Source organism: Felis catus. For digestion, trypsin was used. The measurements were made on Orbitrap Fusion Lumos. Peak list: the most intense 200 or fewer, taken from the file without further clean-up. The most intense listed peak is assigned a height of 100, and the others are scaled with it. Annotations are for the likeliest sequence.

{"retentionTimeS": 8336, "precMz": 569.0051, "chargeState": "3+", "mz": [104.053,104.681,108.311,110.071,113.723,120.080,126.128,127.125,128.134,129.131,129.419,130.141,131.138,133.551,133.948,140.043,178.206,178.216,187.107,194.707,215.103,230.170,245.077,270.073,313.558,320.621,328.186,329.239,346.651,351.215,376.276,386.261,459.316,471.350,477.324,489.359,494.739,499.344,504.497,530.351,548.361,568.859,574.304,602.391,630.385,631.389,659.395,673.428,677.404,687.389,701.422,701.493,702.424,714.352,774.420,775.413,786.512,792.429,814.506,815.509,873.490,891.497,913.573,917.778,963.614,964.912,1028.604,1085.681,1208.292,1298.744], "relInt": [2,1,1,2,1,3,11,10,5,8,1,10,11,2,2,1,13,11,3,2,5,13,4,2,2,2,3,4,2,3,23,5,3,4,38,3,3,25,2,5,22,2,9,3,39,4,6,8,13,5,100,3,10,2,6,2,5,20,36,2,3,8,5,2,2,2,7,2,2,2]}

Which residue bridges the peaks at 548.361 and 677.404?
A residue mass of 129.043, that of glutamate (E), matches the observed gap of 129.043.

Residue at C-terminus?
K, that is, lysine.

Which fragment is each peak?
376.276 is y1 +K(tmt), 477.324 is y2 +T, 548.361 is y3 +A, 677.404 is y4 +E, 792.429 is y5 +D, 891.497 is y6 +V, 329.239 is b1 +(tmt)-V, 386.261 is b2 +G, 499.344 is b3 +L, 630.385 is b4 +M, 701.422 is b5 +A, 814.506 is b6 +I, 913.573 is b7 +V, 1028.604 is b8 +D, 459.316 is y2-H2O, 530.351 is y3-H2O, 659.395 is y4-H2O, 774.420 is y5-H2O, 873.490 is y6-H2O, 471.350 is a3, 602.391 is a4, 673.428 is a5, 786.512 is a6, 187.107 is VD-CO internal, 215.103 is VD internal, 245.077 is DE internal, 328.186 is IVD internal, 104.053 is immonium M, 230.170 is intact tag, 126.128 is reporter ion, 127.125 is reporter ion, 128.134 is reporter ion, 129.131 is reporter ion, 130.141 is reporter ion, 131.138 is reporter ion, 631.389 is b4 iso1, 702.424 is b5 iso1, 815.509 is b6 iso1

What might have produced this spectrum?
(tmt)-VGLMAIVDEATK(tmt)
Probability: 99%

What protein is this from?
Apolipoprotein A-I (APOA1, A0ABI7YH13), residues 300 to 311.

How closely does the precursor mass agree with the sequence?
By calculation the m/z is 569.0039, which means an error of +2.2 ppm.

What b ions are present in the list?
b1, b2, b3, b4, b5, b6, b7 and b8.

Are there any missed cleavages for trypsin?
No.